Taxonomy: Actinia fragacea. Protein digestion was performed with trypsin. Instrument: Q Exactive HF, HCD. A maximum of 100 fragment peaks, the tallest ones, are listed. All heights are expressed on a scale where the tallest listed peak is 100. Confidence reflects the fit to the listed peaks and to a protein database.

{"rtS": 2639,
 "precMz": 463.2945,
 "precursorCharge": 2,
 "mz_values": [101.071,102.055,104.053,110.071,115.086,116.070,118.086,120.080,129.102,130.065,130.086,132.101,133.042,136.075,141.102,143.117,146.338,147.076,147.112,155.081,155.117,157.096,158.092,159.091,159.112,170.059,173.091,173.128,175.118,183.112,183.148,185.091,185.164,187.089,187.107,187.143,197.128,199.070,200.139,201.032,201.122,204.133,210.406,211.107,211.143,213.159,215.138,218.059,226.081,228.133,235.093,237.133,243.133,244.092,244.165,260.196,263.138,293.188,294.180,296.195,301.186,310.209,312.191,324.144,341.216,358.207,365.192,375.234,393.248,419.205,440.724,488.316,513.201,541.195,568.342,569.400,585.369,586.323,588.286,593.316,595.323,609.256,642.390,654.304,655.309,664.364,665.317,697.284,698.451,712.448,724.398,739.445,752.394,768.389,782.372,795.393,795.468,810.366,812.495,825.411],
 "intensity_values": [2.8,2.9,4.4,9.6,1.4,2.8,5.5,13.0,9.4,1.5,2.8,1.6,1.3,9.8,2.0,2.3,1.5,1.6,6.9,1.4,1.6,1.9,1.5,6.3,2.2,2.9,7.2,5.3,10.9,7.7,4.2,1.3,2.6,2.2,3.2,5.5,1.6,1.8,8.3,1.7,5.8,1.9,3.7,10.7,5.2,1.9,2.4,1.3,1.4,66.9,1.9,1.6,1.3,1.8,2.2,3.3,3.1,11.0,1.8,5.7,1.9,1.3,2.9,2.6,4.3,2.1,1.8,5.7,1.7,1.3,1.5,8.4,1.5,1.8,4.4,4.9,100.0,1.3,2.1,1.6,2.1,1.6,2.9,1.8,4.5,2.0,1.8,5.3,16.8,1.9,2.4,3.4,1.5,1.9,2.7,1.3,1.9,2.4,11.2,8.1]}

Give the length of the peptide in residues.
Residue count: 8.

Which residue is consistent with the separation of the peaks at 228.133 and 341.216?
Spacing 113.083 -> leucine or isoleucine (L/I), residue mass 113.084.

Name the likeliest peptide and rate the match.
INIPITVR
Conf.: 0.99
Close rivals: none close

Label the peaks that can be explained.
{"y(1)": 175.118, "y(3)": 375.234, "y(4)": 488.316, "y(5)": 585.369, "y(5)++": 293.188, "y(6)": 698.451, "y(7)": 812.495, "b(2)": 228.133, "b(3)": 341.216, "y(1)-NH3": 158.092, "y(3)-NH3": 358.207, "y(5)-NH3": 568.342, "y(7)-NH3": 795.468, "b(2)-NH3": 211.107, "a(2)": 200.139, "internal-TV-CO": 173.128, "internal-TV-H2O": 183.112, "internal-IP-CO": 183.148, "internal-IT-CO": 187.143, "internal-IT-H2O": 197.128, "internal-TV": 201.122, "internal-IP": 211.143, "internal-IT": 215.138, "internal-PIT-H2O": 294.180, "internal-PIT": 312.191}

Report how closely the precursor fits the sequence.
Referenced to the computed m/z of 463.2951, the error is -1.3 ppm.

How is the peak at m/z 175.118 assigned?
Peak at m/z 175.118, assigned y(1): the last residue (R), charge 1+.

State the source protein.
DNA replication licensing factor MCM5 (LOC116287577, A0A6P8H3U6, Actinia tenebrosa), residues 662 to 669.

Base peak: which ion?
You are looking at y(5) at m/z 585.369, which corresponds to the last 5 residues (PITVR), charge 1+.